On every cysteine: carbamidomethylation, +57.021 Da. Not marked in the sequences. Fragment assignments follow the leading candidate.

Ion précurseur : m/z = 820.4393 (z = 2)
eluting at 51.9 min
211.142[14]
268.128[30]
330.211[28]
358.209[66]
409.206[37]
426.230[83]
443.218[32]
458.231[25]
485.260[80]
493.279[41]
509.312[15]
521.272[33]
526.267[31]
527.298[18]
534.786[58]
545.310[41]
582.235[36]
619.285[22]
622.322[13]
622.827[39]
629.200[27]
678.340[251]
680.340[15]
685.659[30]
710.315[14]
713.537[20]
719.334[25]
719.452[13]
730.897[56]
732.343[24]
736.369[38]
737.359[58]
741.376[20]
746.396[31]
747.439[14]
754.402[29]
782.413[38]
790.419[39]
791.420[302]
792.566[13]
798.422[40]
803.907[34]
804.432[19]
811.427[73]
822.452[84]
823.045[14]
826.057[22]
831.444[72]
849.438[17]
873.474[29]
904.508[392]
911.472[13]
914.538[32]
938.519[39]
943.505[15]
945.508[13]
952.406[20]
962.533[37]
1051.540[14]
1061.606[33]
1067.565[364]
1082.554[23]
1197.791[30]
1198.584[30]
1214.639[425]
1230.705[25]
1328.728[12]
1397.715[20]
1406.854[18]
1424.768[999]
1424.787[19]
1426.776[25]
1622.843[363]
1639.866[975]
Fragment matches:
- y6, 678.340
- y7, 791.420
- y8, 904.508
- y9, 1067.565
- y10, 1214.639
- y12, 1424.787
- b4, 426.230
- b6, 736.369
- b7, 849.438
- b8, 962.533
- y13-H2O^2, 754.402
- b4-NH3, 409.206
- b6-NH3, 719.334
- b7-H2O, 831.444
- b8-NH3, 945.508
- prec-H2O^2, 811.427
- prec, 1639.866
- PLF internal, 358.209
- PLFY internal, 521.272
- PLFYII internal, 747.439
Peptide: NTPLFYIIGHHTAR
Probability: 0.90
Runners-up: n/a
Mods: none
Chemical formula: C76H114N22O19
Theoretical neutral mass: 1638.8631 Da
Cleavages seen: 6 of 13
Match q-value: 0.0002
Measured neutral mass: 1638.864 Da

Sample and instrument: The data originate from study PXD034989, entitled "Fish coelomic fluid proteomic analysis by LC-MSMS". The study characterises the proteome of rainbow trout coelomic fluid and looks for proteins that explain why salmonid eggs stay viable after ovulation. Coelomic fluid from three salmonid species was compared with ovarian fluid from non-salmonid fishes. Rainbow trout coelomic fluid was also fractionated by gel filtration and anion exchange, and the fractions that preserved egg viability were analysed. The protein sample was treated with trypsin for digestion. Tandem mass spectra were obtained on timsTOF Pro.